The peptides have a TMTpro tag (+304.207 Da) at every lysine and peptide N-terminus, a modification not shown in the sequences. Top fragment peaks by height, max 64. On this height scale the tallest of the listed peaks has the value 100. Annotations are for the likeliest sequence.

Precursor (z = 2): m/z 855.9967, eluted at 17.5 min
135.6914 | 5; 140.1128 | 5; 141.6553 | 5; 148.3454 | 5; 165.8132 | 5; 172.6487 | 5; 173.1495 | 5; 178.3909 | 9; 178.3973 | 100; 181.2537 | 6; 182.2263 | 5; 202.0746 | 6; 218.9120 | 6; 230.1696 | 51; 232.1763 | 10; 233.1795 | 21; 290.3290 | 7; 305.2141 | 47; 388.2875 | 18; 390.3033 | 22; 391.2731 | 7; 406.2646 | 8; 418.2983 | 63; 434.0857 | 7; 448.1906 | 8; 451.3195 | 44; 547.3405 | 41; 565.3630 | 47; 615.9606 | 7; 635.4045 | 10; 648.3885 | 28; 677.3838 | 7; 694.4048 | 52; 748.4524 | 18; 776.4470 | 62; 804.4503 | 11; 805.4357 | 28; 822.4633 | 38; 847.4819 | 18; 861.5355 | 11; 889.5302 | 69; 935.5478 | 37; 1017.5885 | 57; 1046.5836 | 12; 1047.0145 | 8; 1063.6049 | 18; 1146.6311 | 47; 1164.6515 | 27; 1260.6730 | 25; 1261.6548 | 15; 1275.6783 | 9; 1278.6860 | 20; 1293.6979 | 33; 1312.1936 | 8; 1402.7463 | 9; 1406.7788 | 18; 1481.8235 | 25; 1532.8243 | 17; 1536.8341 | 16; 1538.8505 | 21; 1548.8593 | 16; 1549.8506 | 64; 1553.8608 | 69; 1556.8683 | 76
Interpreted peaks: 451.3195 = y1 | 565.3630 = y2 | 694.4048 = y3 | 822.4633 = y4 | 935.5478 = y5 | 1063.6049 = y6 | 1164.6515 = y7 | 1293.6979 = y8 | 418.2983 = b1 | 547.3405 = b2 | 648.3885 = b3 | 776.4470 = b4 | 889.5302 = b5 | 1017.5885 = b6 | 1146.6311 = b7 | 1260.6730 = b8 | 677.3838 = y3-NH3 | 804.4503 = y4-H2O | 805.4357 = y4-NH3 | 1046.5836 = y6-NH3 | 1275.6783 = y8-H2O | 390.3033 = a1 | 748.4524 = a4 | 861.5355 = a5 | 847.4819 = precursor-NH3^2 | 305.2141 = cleaved tag
Top candidate: LETQLQENK
Chance of being right: 99%
Mods: only the fixed ones
Molecular formula: C62[13C]14H129N15[15N]4O24
Calculated monoisotopic mass: 1709.9809 Da
Explained intensity: 55%
Bond coverage: 8 of 8
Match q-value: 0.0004
Protein match: Prefoldin subunit 6 (YKE2, P52553)
Position in protein: 25-33
Species: Saccharomyces cerevisiae
Precursor neutral mass: 1709.979 Da
Order not fixed by the main ion series: none

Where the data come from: In terms of species, the sample is from Saccharomyces cerevisiae. Experimental condition: strain: W303; material: cells; genotype: wild type; medium: YEPD (yeast extract, peptone, glucose); method: TMT isobaric labelling. Digestion enzyme: trypsin. Ions fragmented via HCD.